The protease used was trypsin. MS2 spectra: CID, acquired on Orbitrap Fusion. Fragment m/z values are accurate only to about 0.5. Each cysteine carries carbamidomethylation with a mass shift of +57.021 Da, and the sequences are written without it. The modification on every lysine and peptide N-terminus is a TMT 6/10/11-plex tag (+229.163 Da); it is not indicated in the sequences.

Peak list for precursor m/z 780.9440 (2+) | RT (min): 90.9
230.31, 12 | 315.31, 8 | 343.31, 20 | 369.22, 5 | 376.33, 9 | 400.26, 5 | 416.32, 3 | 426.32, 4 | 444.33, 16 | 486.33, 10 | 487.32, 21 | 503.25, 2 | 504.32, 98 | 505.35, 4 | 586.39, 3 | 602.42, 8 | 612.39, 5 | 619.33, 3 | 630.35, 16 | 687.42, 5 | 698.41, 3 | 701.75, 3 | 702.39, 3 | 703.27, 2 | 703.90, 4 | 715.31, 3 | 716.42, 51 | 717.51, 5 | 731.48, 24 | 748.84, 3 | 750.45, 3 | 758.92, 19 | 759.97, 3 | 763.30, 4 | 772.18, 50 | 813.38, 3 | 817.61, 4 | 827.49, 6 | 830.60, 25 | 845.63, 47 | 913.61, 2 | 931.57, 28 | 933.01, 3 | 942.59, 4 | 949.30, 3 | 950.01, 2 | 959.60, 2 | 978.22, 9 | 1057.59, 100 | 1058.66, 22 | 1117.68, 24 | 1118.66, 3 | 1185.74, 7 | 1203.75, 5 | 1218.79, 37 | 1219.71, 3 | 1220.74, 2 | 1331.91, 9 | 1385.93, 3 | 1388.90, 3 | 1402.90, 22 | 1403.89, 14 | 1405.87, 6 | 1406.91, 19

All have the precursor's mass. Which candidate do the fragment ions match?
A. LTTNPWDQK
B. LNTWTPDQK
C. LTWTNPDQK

It's C: LTWTNPDQK. Matches (b and y ions) = 10 for A, 11 for B and 16 for C.

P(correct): 99%
Assignments: [(376.33, "y1+"), (504.32, "y2+"), (619.33, "y3+"), (716.42, "y4+"), (830.60, "y5+"), (931.57, "y6+"), (1117.68, "y7+"), (1218.79, "y8+"), (343.31, "b1+"), (444.33, "b2+"), (630.35, "b3+"), (731.48, "b4+"), (845.63, "b5+"), (942.59, "b6+"), (1057.59, "b7+"), (1185.74, "b8+"), (486.33, "y2-H2O+"), (487.32, "y2-NH3+"), (698.41, "y4-H2O+"), (813.38, "y5-NH3+"), (913.61, "y6-H2O+"), (426.32, "b2-H2O+"), (612.39, "b3-H2O+"), (827.49, "b5-H2O+"), (315.31, "a1+"), (416.32, "a2+"), (817.61, "a5+"), (772.18, "precursor-H2O++"), (505.35, "y2+ isotope"), (717.51, "y4+ isotope"), (1058.66, "b7+ isotope"), (1118.66, "y7+ isotope"), (1219.71, "y8+ isotope")]